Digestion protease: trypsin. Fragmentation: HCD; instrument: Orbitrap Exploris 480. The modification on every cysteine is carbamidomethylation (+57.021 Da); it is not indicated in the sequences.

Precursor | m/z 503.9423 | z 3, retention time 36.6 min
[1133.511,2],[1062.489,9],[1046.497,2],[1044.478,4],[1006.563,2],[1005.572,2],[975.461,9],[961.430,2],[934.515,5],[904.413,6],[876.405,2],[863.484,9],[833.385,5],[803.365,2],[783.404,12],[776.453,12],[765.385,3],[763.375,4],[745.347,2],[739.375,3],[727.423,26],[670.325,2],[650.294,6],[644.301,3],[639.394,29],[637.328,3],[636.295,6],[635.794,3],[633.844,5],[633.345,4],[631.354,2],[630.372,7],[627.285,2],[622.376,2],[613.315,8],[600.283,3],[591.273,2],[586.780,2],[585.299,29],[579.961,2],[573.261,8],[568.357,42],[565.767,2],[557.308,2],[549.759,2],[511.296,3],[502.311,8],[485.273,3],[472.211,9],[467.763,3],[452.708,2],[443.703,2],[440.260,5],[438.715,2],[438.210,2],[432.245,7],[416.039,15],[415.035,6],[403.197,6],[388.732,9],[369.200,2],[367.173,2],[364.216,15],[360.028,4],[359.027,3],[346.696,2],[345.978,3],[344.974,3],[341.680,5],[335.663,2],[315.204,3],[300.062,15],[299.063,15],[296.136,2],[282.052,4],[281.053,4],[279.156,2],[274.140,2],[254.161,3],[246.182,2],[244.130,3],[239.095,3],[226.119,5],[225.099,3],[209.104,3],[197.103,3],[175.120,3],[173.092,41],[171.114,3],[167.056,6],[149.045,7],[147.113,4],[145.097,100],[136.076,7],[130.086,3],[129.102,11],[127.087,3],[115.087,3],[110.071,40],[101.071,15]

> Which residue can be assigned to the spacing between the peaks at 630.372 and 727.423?
The gap amounts to 97.051; the matching residue is proline (P) at residue mass 97.053.

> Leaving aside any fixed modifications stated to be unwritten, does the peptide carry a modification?
None.

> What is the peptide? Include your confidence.
ERGEIPTPQAQKR
Probability: 99%

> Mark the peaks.
y1 = 175.120, y4 = 502.311, y5 = 630.372, y6 = 727.423, y6++ = 364.216, b4 = 472.211, b5 = 585.299, b6++ = 341.680, b7 = 783.404, y9-NH3++ = 511.296, b7-H2O = 765.385, a5 = 557.308, imm. Q = 101.071
Likely co-fragmented peptide: TATAERDPYAASHAPRPAK [z=4] - y1 = 147.113, b2 = 173.092, b3 = 274.140, y3 = 315.204, y5 = 568.357, y6 = 639.394, b7 = 745.347, y7 = 776.453, y8 = 863.484